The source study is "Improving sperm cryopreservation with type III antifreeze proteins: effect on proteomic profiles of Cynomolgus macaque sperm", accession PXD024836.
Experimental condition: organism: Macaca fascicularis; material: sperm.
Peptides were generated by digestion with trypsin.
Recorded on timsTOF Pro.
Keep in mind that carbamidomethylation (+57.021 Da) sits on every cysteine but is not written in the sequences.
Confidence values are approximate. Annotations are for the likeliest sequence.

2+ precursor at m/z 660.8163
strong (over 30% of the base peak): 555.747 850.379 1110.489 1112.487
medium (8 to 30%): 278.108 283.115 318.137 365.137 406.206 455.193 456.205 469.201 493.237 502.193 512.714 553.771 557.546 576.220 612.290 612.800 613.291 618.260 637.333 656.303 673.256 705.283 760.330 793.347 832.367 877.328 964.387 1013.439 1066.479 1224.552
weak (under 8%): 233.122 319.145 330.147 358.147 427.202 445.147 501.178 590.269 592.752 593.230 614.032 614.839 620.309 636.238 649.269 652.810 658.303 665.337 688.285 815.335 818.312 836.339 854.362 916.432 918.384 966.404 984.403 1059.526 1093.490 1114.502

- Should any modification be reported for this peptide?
  The answer is no.

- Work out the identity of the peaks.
  y9++ (555.747), y9+ (1110.489), y7+ (850.379), y6+ (793.347), y8+ (1013.439), y5+ (656.303), y4+ (493.237), y3+ (406.206), y10++ (612.290), PYGHY internal (618.260), a6+ (637.333), y7-H2O+ (832.367), b6+ (665.337), YGH internal (358.147)

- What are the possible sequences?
  * PLPYGHYSMQK | 0.99